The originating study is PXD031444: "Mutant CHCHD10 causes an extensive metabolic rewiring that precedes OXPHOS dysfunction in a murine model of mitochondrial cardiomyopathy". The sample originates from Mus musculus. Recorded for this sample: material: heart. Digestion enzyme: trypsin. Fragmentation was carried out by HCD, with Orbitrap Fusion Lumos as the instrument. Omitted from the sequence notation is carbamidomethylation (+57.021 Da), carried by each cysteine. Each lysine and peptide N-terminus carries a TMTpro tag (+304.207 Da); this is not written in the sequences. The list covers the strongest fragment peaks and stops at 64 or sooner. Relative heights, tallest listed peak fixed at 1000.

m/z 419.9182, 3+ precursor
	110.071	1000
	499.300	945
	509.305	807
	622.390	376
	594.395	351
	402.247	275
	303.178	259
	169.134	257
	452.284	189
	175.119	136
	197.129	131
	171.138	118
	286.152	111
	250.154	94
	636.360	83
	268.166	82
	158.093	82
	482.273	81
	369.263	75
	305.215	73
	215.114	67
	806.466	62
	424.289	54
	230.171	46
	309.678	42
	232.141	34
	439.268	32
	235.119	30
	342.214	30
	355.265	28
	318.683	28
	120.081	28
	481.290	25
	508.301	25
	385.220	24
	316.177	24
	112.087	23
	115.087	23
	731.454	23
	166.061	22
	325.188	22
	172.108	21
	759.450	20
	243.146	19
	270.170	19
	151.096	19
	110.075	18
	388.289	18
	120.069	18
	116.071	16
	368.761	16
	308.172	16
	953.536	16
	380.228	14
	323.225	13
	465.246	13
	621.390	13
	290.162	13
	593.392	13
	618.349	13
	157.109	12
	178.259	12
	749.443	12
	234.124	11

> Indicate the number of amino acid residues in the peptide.
It has 9 residues.

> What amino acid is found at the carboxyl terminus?
Arginine (R).

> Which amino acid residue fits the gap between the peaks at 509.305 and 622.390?
The gap comes to 113.085. The residue that fits is leucine or isoleucine (L/I), residue mass 113.084.

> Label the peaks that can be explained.
imm H = 110.071 | imm R-NH3 = 112.087 | imm F = 120.081 | y_1-H2O = 157.109 | y_1-NH3 = 158.093 | PV-CO internal = 169.134 | y_1 = 175.119 | PV internal = 197.129 | y_2-NH3 = 215.114 | y_2 = 232.141 | HP internal = 235.119 | y_5(2+) = 250.154 | PVA internal = 268.166 | y_3-NH3 = 286.152 | y_3 = 303.178 | intact tag = 305.215 | GIH internal = 308.172 | y_6(2+) = 318.683 | PVAG internal = 325.188 | b_4(2+) = 380.228 | y_4-NH3 = 385.220 | y_4 = 402.247 | a_1 = 424.289 | b_1 = 452.284 | y_5-NH3 = 482.273 | y_5 = 499.300 | b_2 = 509.305 | a_3 = 594.395 | b_3 = 622.390 | y_6 = 636.360 | a_4 = 731.454 | y_7 = 749.443 | b_4 = 759.450 | y_8 = 806.466

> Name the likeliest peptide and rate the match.
#1 FGIHPVAGR	very high, 99%